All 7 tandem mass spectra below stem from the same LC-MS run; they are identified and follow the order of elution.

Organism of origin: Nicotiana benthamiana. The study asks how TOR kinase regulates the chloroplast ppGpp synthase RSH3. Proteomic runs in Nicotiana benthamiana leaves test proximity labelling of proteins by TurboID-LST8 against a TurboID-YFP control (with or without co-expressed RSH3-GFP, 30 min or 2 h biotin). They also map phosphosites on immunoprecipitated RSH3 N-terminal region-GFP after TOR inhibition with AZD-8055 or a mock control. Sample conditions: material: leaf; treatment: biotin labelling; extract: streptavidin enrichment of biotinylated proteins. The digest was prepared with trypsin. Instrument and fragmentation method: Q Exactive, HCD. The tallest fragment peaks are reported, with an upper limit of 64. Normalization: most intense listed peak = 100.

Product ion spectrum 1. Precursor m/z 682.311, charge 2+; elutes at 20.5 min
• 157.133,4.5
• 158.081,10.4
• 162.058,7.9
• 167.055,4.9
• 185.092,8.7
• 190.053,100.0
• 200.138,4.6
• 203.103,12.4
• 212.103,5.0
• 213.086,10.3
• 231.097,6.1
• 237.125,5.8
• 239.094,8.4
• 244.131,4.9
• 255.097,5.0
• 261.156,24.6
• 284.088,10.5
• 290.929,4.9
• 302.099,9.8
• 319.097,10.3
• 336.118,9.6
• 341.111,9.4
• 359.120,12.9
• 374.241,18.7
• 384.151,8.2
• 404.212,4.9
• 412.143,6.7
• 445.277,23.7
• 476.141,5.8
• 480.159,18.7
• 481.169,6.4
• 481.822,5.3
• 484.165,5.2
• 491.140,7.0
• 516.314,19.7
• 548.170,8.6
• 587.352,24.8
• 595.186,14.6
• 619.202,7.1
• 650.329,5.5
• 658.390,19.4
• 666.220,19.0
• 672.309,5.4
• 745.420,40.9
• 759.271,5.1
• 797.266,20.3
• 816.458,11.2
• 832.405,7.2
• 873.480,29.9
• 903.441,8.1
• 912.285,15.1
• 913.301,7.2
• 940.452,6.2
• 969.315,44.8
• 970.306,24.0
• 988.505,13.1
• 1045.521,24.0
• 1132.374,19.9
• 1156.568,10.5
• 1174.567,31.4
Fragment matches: y2 (261.156) | y3 (374.241) | y4 (445.277) | y5 (516.314) | y6 (587.352) | y7 (658.390) | y8 (745.420) | y9 (816.458) | y10 (873.480) | y11 (988.505) | y12 (1045.521) | y13 (1174.567) | b1 (190.053) | b2 (319.097) | b4 (491.140) | b5 (548.170) | b6 (619.202) | y2-NH3 (244.131) | y13-H2O (1156.568) | b2-CH4SO (255.097) | b5-CH4SO (484.165) | a1 (162.058) | int(EGD-H2O) (284.088) | int(EGD) (302.099) | int(EGDG) (359.120)
Call: [Acetyl]-M[Oxidation]EGDGASAAAALNK
Match confidence: 0.99

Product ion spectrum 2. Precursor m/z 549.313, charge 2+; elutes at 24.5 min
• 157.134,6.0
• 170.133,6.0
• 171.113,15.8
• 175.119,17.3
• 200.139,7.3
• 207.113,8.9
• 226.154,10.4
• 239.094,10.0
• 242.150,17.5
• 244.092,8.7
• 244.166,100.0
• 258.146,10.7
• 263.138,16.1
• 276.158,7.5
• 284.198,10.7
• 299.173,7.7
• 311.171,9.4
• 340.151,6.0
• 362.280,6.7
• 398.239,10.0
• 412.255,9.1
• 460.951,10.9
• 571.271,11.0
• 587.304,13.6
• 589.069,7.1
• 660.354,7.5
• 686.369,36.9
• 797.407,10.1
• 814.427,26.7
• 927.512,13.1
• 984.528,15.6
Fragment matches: y2 (244.166) | y5 (587.304) | y6 (686.369) | y7 (814.427) | y8 (927.512) | y9 (984.528) | b2 (171.113) | b3 (284.198) | b4 (412.255) | y2-H2O (226.154) | y7-NH3 (797.407) | int(LQ) (242.150) | int(GLQ) (299.173) | int(GLQV) (398.239)
Call: LGLQVEVDPK
Match confidence: 0.99

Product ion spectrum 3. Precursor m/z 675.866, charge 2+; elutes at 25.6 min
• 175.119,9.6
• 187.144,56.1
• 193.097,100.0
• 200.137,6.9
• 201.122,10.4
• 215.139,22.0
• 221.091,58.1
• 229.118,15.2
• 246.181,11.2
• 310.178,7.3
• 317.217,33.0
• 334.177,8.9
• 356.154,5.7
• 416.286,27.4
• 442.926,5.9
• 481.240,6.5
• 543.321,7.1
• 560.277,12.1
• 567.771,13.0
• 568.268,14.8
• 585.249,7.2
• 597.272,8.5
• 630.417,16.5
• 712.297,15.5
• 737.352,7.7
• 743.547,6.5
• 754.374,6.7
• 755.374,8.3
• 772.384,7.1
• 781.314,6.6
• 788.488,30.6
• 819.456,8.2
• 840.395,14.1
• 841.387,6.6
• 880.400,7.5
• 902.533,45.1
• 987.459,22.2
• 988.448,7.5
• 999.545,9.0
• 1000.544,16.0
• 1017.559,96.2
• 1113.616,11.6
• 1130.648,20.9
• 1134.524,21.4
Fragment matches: y2 (246.181) | y3 (317.217) | y4 (416.286) | y6 (630.417) | y8 (788.488) | y9 (902.533) | y10 (1017.559) | y11 (1130.648) | b2 (221.091) | b3 (334.177) | y10-H2O (999.545) | y10-NH3 (1000.544) | y11-NH3 (1113.616) | a2 (193.097) | int(TI-CO) (187.144) | int(LD-CO) (201.122) | int(TI) (215.139) | int(LD) (229.118)
Call: GYLDNGTTIVAVK
Match confidence: 0.99

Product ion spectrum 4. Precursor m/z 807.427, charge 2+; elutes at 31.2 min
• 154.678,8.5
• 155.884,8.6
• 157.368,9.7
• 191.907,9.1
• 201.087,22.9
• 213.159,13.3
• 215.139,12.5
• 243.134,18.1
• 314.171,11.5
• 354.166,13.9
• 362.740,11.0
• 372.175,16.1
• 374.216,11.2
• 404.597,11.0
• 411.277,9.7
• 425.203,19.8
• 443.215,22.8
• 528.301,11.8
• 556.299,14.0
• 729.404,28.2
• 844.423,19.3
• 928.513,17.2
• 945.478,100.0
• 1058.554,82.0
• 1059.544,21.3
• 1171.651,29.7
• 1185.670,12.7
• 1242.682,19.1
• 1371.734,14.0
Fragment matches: y3 (374.216) | y6 (729.404) | y7 (844.423) | y8 (945.478) | y9 (1058.554) | y10 (1171.651) | y11 (1242.682) | y12 (1371.734) | b2 (243.134) | b3 (372.175) | b4 (443.215) | b5 (556.299) | b3-H2O (354.166) | b4-H2O (425.203) | a2 (215.139) | a5 (528.301) | int(EA) (201.087) | int(LEA) (314.171)
Call: ELEALITDNQIQAR
Match confidence: 0.99

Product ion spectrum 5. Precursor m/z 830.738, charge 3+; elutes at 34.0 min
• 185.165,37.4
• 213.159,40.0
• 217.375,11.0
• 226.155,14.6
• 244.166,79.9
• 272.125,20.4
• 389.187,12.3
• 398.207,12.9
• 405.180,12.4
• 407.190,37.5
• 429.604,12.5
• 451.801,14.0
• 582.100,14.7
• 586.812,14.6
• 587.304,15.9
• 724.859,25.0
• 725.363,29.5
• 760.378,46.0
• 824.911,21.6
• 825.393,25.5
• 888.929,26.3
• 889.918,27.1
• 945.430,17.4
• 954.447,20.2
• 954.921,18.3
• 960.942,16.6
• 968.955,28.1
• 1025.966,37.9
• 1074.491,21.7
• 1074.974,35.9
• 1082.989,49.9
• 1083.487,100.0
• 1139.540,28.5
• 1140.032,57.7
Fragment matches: y10^2 (586.812) | y12^2 (724.859) | y13^2 (760.378) | y14^2 (824.911) | y15^2 (888.929) | y16^2 (968.955) | y17^2 (1025.966) | y18^2 (1082.989) | y19^2 (1139.540) | b2 (213.159) | y18-NH3^2 (1074.491) | b7-NH3 (825.393) | b8-NH3 (954.447) | a2 (185.165) | int(AFEG) (405.180) | y12^2 iso1 (725.363) | y18^2 iso1 (1083.487) | y19^2 iso1 (1140.032)
Call: VLLNNC[Carbamidomethyl]QEAFEGADQLREEVR
Match confidence: 0.90

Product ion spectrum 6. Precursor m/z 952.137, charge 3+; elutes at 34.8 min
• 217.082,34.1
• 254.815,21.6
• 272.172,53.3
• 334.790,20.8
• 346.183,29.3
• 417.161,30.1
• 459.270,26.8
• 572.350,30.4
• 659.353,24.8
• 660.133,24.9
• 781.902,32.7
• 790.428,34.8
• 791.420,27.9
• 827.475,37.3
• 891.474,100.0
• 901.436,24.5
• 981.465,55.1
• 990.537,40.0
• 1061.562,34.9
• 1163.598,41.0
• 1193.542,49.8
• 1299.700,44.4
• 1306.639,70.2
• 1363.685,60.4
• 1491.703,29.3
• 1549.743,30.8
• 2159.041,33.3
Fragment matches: y3 (346.183) | y4 (459.270) | y5 (572.350) | y7 (790.428) | y8 (891.474) | y9 (990.537) | y10 (1061.562) | y14 (1363.685) | b2 (217.082) | b4 (417.161) | b9 (981.465) | b11 (1193.542) | b12 (1306.639) | b14 (1491.703) | y8-CH4SO (827.475) | y14-CH4SO (1299.700)
Call: TDEAILSHNPDLGQGGSTAVTAM[Oxidation]LINGR
Match confidence: 0.90

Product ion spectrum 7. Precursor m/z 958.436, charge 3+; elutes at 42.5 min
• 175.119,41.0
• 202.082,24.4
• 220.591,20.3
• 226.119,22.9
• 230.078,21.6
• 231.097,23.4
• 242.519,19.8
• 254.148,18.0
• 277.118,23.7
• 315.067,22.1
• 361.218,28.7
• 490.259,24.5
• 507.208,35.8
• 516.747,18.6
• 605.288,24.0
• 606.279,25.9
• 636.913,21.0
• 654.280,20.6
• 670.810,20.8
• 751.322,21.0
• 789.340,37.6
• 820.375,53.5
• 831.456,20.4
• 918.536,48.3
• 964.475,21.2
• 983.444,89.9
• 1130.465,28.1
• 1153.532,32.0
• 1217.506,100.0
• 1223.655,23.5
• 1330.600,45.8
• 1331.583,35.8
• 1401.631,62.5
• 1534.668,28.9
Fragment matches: y1 (175.119) | y3 (361.218) | y4 (490.259) | y5 (605.288) | y7 (820.375) | y8 (983.444) | y9 (1130.465) | y10 (1217.506) | y11 (1330.600) | y12 (1401.631) | b2 (231.097) | b4 (507.208) | b5 (606.279) | b6-H2O (751.322) | int(EF) (277.118)
Call: TEFEVYNFTGAGGVALSM[Oxidation]YNTDESVR
Match confidence: 0.99